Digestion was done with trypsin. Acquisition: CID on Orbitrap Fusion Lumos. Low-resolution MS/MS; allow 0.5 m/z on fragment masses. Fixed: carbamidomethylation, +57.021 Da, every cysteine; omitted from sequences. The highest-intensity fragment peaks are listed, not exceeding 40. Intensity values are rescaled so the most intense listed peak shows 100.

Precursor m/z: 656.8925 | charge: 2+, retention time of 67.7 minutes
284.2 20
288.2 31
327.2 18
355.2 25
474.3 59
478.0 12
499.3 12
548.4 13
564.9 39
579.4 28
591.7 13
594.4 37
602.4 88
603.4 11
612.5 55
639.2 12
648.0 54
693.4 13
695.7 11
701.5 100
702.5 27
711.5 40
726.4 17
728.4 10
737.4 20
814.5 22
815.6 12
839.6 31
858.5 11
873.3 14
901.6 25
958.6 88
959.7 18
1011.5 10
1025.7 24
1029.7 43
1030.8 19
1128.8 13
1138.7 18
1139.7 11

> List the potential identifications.
IAVAGSLVQWLR
Probability correct: 99%
Alternatives: none found

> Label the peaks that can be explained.
288.2 y2
474.3 y3
602.4 y4
701.5 y5
814.5 y6
901.6 y7
958.6 y8
1029.7 y9
1128.8 y10
564.9 y10++
284.2 b3
355.2 b4
499.3 b6
612.5 b7
711.5 b8
839.6 b9
1025.7 b10
1138.7 b11
594.4 b7-H2O
693.4 b8-H2O
327.2 a4
648.0 parent-H2O++
603.4 y4 M+1
702.5 y5 M+1
815.6 y6 M+1
959.7 y8 M+1
1030.8 y9 M+1
1139.7 b11 M+1

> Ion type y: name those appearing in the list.
y2, y3, y4, y5, y6, y7, y8, y9 and y10.